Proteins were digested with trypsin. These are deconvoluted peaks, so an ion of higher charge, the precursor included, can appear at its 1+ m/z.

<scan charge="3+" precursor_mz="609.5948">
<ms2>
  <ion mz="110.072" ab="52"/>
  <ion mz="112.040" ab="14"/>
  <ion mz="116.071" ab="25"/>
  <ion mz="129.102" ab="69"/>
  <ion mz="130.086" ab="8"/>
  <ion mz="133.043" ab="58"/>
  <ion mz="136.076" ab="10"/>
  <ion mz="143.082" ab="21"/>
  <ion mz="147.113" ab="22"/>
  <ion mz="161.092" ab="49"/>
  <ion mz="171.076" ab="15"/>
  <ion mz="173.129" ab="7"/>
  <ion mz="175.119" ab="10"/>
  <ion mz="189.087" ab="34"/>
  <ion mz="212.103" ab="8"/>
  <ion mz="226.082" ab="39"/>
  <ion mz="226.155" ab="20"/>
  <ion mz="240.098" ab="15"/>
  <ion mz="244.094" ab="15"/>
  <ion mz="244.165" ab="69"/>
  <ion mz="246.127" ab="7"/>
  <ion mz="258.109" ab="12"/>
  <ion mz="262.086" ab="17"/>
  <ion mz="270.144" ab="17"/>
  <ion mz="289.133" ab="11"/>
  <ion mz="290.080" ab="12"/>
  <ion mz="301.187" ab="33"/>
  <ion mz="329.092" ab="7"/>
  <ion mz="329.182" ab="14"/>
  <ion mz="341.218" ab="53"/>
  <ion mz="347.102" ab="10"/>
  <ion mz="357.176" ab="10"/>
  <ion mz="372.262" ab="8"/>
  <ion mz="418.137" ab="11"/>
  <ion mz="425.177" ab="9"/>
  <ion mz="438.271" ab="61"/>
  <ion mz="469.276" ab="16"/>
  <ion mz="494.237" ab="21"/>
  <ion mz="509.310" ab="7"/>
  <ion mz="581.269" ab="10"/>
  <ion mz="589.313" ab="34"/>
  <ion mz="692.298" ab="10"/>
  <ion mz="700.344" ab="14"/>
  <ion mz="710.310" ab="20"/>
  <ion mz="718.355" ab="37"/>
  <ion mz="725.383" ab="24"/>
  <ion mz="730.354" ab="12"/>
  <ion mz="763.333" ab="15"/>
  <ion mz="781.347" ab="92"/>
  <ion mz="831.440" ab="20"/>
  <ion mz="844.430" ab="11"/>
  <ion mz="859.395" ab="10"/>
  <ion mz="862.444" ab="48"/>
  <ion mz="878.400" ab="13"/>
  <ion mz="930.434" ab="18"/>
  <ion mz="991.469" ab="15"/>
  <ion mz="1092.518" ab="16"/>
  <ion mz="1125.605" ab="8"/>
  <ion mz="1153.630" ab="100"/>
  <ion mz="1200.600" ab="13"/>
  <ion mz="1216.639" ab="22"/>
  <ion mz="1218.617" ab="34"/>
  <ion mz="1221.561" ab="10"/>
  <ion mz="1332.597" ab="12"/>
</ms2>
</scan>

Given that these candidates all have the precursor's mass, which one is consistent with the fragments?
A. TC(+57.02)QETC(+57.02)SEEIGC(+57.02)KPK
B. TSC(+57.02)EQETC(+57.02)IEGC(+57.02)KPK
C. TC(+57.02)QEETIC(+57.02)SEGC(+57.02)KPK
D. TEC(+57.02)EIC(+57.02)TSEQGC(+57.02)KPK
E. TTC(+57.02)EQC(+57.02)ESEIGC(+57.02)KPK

Candidate B, TSC(+57.02)EQETC(+57.02)IEGC(+57.02)KPK.

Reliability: 0.99
Fragment ions: y1 (147.113); y2 (244.165); y3 (372.262); y5 (589.313); y6 (718.355); y7 (831.440); y8 (991.469); y9 (1092.518); y10 (1221.561); b2 (189.087); y1-H2O (129.102); y1-NH3 (130.086); y2-H2O (226.155); y6-H2O (700.344); y11-NH3 (1332.597); b2-H2O (171.076); a2 (161.092); int. EGC(+57.02)-H2O (329.092); int. EGC(+57.02) (347.102); int. C(+57.02)EQ (418.137); imm(C(cam)) (133.043)